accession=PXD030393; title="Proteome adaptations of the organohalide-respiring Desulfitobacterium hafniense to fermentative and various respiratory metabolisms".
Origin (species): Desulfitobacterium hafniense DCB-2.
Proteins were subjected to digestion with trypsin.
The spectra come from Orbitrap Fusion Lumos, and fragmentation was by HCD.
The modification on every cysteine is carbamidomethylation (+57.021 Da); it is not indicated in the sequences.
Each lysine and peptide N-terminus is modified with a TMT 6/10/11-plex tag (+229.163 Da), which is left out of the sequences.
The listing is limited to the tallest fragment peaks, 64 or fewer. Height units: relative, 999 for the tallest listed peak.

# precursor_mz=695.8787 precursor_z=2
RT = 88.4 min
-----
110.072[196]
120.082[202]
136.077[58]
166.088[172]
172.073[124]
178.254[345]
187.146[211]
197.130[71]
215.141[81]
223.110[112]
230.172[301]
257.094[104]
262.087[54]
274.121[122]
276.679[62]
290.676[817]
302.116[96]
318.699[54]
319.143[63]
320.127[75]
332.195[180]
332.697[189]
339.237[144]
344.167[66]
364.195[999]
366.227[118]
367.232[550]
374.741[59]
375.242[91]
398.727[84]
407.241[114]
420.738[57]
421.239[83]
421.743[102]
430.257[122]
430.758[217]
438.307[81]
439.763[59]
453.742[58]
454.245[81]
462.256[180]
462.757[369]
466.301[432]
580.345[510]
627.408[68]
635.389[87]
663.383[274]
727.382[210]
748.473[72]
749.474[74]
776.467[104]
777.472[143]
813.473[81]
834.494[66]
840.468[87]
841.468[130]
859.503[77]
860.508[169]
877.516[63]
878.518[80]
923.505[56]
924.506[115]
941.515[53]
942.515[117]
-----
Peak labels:
166.088  y1+
223.110  y2+
367.232  b1+
466.301  b2+
580.345  b3+
727.382  b4+
840.468  b5+
420.738  b5++
941.515  b6+
319.143  y3-H2O+
320.127  y3-NH3+
663.383  b4-CH4SO+
776.467  b5-CH4SO+
877.516  b6-CH4SO+
923.505  b6-H2O+
462.256  b6-H2O++
339.237  a1+
438.307  a2+
110.072  immonium H
120.082  immonium F
230.172  cleaved tag
Matches: {"HVNM[Oxidation]LTLNGF": 0.99}
Formula: C59[13C]4H100N15[15N]O17S | Calculated monoisotopic mass: 1389.7278 Da | Precursor error: +10.8 ppm | Explained intensity: 38% | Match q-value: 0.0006 | Measured neutral mass: 1389.743 Da | Peptide ends: one end was not made by the enzyme | Order not shown by the fragments: L7-N8